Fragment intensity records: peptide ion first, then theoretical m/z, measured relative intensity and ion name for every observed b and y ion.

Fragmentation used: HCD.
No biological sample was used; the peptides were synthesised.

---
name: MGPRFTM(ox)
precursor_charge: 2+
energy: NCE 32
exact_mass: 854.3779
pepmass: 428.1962
mz: [166.053, 189.069, 267.101, 334.165, 362.676, 414.169, 442.223, 570.270, 589.292, 667.323, 690.339, 724.345]
height: [67, 18, 14, 13, 4, 3, 38, 7, 8, 43, 13, 100]
annotation: ["y1+", "b2+", "y2+", "y5++", "y6++", "y3+", "b4+", "y4+", "b5+", "y5+", "b6+", "y6+"]

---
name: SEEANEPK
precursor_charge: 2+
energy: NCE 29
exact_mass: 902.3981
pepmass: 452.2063
mz: [147.113, 217.082, 244.166, 346.124, 373.208, 417.162, 487.251, 558.288, 687.331, 816.373]
height: [4, 54, 44, 6, 3, 1, 11, 33, 100, 4]
annotation: ["y1+", "b2+", "y2+", "b3+", "y3+", "b4+", "y4+", "y5+", "y6+", "y7+"]

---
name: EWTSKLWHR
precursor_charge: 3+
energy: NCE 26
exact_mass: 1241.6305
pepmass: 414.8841
mz: [175.119, 249.632, 306.174, 312.178, 316.129, 370.222, 413.738, 464.262, 498.257, 557.301, 611.341, 739.436, 826.468]
height: [12, 1, 2, 19, 2, 17, 45, 100, 31, 6, 28, 5, 1]
annotation: ["y1+", "y3++", "y4++", "y2+", "b2+", "y5++", "y6++", "y7++", "y3+", "y8++", "y4+", "y5+", "y6+"]

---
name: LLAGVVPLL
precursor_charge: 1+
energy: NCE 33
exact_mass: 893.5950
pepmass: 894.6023
mz: [227.175, 245.186, 298.213, 342.239, 355.234, 441.307, 454.302, 553.371, 650.424]
height: [27, 18, 11, 100, 44, 29, 82, 10, 3]
annotation: ["b2+", "y2+", "b3+", "y3+", "b4+", "y4+", "b5+", "b6+", "b7+"]

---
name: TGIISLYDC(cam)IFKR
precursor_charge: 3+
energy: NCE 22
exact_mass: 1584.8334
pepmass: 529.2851
mz: [159.076, 272.160, 362.202, 385.245, 472.277, 501.247, 557.789, 601.305, 657.847, 714.389, 742.900]
height: [8, 25, 1, 6, 1, 8, 10, 72, 100, 18, 13]
annotation: ["b2+", "b3+", "y5++", "b4+", "b5+", "y7++", "y8++", "y9++", "y10++", "y11++", "y12++"]